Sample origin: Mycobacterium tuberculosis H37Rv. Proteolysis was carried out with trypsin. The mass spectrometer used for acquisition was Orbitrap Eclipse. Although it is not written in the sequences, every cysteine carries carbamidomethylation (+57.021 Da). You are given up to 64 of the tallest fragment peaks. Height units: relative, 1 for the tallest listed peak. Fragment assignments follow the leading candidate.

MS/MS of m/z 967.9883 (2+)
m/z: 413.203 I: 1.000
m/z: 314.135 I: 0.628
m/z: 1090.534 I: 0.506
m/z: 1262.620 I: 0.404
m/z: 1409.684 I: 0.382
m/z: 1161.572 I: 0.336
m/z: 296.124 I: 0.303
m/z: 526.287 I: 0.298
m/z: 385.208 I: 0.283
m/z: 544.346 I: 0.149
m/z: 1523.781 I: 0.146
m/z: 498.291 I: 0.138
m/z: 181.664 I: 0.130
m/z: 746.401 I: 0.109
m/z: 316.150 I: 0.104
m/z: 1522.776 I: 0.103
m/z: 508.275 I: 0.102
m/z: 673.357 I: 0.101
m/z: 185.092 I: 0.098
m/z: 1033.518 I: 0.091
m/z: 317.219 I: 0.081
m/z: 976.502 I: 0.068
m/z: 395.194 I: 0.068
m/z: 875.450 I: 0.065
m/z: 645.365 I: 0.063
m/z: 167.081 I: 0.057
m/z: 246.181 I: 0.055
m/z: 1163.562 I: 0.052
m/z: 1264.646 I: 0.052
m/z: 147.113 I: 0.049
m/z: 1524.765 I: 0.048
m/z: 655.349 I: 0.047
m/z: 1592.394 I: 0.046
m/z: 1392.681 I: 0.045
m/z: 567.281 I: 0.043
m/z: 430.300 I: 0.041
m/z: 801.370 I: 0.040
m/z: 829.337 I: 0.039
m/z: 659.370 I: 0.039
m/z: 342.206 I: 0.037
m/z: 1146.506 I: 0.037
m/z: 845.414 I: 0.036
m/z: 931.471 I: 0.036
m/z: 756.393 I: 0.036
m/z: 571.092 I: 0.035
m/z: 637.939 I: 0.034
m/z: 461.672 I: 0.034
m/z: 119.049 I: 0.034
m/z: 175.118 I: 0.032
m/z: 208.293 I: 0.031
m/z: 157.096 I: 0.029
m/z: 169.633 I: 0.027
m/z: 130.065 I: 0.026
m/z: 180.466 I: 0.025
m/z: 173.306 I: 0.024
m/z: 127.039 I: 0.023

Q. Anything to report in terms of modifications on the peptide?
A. Negative.

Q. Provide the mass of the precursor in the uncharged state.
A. The expression (m/z − 1.00728) × 2 evaluates to 1933.962 Da.

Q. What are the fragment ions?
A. 147.113 = y_1, 157.096 = a_2, 167.081 = b_2-H2O, 185.092 = b_2, 246.181 = y_2, 296.124 = b_3-H2O, 314.135 = b_3, 316.150 = SEV internal, 317.219 = y_3, 385.208 = a_4, 395.194 = b_4-H2O, 413.203 = b_4, 430.300 = y_4, 498.291 = a_5, 508.275 = b_5-H2O, 526.287 = b_5, 544.346 = y_5, 655.349 = b_6-H2O, 659.370 = y_6, 673.357 = b_6, 746.401 = y_7, 756.393 = b_7-H2O, 875.450 = y_8, 976.502 = y_9, 1033.518 = y_10, 1090.534 = y_11, 1161.572 = y_12, 1262.620 = y_13, 1392.681 = y_14-NH3, 1409.684 = y_14, 1522.776 = y_15, 1523.781 = y_15 iso1

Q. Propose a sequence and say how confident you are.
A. PSEVIFTAGGTESDNLAVK
Reliability: 0.99
Next best: none